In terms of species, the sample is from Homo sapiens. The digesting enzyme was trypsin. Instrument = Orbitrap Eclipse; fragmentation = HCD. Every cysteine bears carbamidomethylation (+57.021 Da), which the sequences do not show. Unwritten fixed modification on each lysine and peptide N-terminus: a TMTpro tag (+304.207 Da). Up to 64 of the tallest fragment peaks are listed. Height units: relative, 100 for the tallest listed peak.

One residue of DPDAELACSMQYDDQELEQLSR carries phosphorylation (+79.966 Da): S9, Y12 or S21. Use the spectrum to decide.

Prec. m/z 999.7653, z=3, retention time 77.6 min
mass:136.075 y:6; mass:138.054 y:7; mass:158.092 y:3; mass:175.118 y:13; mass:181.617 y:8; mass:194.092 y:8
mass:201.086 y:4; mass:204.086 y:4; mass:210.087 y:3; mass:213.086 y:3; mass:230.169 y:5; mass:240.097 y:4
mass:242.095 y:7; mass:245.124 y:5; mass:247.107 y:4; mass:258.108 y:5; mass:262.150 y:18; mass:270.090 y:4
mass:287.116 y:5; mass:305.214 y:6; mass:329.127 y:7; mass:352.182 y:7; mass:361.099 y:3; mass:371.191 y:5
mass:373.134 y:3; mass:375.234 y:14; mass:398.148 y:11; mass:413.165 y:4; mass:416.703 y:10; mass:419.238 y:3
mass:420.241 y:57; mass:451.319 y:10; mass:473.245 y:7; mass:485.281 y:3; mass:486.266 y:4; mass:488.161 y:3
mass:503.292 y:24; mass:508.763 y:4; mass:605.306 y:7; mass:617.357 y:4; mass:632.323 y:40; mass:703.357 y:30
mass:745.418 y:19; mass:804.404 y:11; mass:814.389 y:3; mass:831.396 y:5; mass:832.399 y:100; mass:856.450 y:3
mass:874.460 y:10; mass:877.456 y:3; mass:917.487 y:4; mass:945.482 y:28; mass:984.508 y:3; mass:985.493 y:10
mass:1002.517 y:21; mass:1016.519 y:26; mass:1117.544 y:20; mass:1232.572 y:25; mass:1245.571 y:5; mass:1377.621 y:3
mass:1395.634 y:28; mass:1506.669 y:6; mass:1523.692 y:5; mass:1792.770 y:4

The ions y11 at 1395.634 and y12 at 1523.692 fit S9 and not Y12. Modification at S9 explains y4 at 503.292, y10 at 1232.572 and y11 at 1395.634; modification at S21 does not. The peptide is DPDAELACS(ph)MQYDDQELEQLSR, with the modification on S9.

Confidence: very high, 99%
Assigned peaks: 832.399: b5, 420.241: b1, 632.323: b3, 703.357: b4, 945.482: b6, 1395.634: y11, 1016.519: b7, 1232.572: y10, 503.292: y4, 1002.517: y8, 1117.544: y9, 745.418: y6, 262.150: y2, 375.234: y3, 175.118: y1, 804.404: a5, 874.460: y7, 985.493: y8-NH3, 305.214: cleaved tag, 136.075: imm(Y), 1506.669: y12-NH3, 371.191: int(QEL), 1523.692: y12, 245.124: y2-NH3, 1245.571: b9-H3PO4, 258.108: int(QE), 917.487: a6, 240.097: int(QE-H2O), 486.266: y4-NH3, 201.086: int(AE), 413.165: int(PDAE), 814.389: b5-H2O, 984.508: y8-H2O, 485.281: y4-H2O, 1377.621: y11-H2O, 373.134: int(DQE), 488.161: int(DDQE), 213.086: int(PD), 158.092: y1-NH3, 856.450: y7-H2O